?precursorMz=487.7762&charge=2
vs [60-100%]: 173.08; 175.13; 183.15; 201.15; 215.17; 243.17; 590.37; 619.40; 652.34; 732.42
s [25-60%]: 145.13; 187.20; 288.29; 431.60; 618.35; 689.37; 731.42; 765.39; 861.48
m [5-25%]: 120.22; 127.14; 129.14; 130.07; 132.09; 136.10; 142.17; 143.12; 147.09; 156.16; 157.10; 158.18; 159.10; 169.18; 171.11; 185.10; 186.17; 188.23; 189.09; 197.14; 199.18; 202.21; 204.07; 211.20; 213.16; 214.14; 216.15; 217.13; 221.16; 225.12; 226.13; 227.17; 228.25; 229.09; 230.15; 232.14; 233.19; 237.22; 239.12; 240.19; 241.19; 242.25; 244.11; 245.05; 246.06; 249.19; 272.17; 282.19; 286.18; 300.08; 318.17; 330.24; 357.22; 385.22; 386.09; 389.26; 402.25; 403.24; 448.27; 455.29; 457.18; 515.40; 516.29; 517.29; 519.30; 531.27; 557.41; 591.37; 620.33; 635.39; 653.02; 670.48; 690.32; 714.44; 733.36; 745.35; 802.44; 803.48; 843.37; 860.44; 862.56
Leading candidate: TALVAALC(cam)R - firm
Modifications: carbamidomethylation on C8 | Precursor mass error: -0.0 ppm | Share of listed intensity explained: 22% | Bond coverage: 6 of 8 | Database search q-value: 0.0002 | Source protein: Urease accessory protein UreG (ureG, I7GA30) | Location: 40-48 | Protein's organism: Mycolicibacterium smegmatis | Measured neutral mass: 973.538 Da | Residues the ladder does not order: T1-A2, L7-C8
Assignments:
y5	590.37
y1	175.13
b2	173.08
y6	689.37
a2	145.13
y7	802.44
y1-H2O	157.10
y4	519.30
b3	286.18
y2-NH3	318.17
y5 iso1	591.37
b4	385.22
y3	448.27
y6 iso1	690.32
y7 iso1	803.48

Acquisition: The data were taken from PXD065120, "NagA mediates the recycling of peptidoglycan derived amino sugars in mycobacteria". The sample originates from Mycolicibacterium smegmatis. Recorded for this sample: material: whole cells; medium: Middlebrook 7H9; time: mid-exponential phase (OD600 0.8); genotype: nagA deletion mutant. Proteolysis was carried out with trypsin. Tandem mass spectra were obtained on Orbitrap Fusion. Fragments were measured at unit resolution, so match them within 0.5 m/z.